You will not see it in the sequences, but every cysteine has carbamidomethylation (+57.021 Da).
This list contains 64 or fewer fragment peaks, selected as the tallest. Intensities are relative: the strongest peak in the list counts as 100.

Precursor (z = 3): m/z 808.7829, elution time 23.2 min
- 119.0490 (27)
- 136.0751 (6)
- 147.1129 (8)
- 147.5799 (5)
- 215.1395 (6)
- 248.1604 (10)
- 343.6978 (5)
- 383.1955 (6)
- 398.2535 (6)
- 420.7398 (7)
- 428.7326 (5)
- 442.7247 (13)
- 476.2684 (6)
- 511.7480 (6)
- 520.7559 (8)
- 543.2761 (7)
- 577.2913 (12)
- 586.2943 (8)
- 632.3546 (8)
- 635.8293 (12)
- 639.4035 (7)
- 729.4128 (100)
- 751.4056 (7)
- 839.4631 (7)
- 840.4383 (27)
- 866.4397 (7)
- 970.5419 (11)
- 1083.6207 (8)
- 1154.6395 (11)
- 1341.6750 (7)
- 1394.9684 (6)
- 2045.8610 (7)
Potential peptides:
* ELSNVNQVSSLVALLQPGVEVTK - fairly high, 90%
Monoisotopic mass: 2423.3272 Da; Share of listed intensity explained: 56%; Backbone bonds with an ion: 8 of 22; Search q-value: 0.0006; From protein: ABC transporter G family member 2 (abcG2, Q9NGP5); Species: Dictyostelium discoideum; Order not shown by the fragments: E1-V5, N6-A13, L15-Q16, G18-V19, E20-V21
Fragment assignments: 147.1129 is y1, 248.1604 is y2, 476.2684 is y4, 632.3546 is y6, 729.4128 is y7, 970.5419 is y9, 1083.6207 is y10, 543.2761 is b5, 1341.6750 is b13, 839.4631 is y8-H2O, 840.4383 is y8-NH3, 866.4397 is b8-H2O, 215.1395 is a2

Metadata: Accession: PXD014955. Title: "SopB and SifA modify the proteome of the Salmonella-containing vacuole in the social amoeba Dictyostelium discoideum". Species in the dataset: Dictyostelium discoideum and Salmonella enterica subsp. enterica serovar Typhimurium str. 14028S. Experimental condition: fraction: gel slice 1. Cleavage enzyme: trypsin. Recorded with HCD fragmentation (instrument: Q Exactive).